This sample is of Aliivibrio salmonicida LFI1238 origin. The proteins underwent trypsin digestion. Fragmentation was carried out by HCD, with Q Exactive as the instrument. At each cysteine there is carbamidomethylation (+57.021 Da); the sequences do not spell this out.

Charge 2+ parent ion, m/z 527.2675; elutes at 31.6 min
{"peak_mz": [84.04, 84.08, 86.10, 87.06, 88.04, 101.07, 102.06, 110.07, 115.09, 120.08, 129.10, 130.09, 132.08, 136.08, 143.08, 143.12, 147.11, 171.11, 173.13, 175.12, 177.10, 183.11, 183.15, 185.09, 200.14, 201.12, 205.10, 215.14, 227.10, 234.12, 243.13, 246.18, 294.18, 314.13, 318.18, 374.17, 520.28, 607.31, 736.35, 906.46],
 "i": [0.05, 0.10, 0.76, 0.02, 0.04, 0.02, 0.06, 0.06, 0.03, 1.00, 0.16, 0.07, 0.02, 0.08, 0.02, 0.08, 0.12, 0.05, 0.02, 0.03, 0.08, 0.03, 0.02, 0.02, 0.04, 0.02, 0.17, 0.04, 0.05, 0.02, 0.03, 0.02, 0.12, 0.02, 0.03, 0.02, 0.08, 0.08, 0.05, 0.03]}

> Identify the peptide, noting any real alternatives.
FGLESPEFK
Match probability: 99%

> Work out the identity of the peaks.
y1: 147.11
y2: 294.18
y4: 520.28
y5: 607.31
y6: 736.35
y8: 906.46
b2: 205.10
b3: 318.18
y1-H2O: 129.10
y1-NH3: 130.09
a2: 177.10
internal-GL-CO: 143.12
internal-GL: 171.11
internal-SP: 185.09
internal-LE-CO: 215.14
internal-PE: 227.10
internal-LE: 243.13
internal-ESP: 314.13
internal-PEF: 374.17
E-H2O immonium: 84.04
K-NH3 immonium: 84.08
L/I immonium: 86.10
E immonium: 102.06
F immonium: 120.08

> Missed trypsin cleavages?
It has none.

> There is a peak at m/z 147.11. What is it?
The m/z 147.11 peak is y1, meaning the last residue (K), charge 1+.

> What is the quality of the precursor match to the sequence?
With a calculated m/z of 527.2662, the error comes to +2.5 ppm.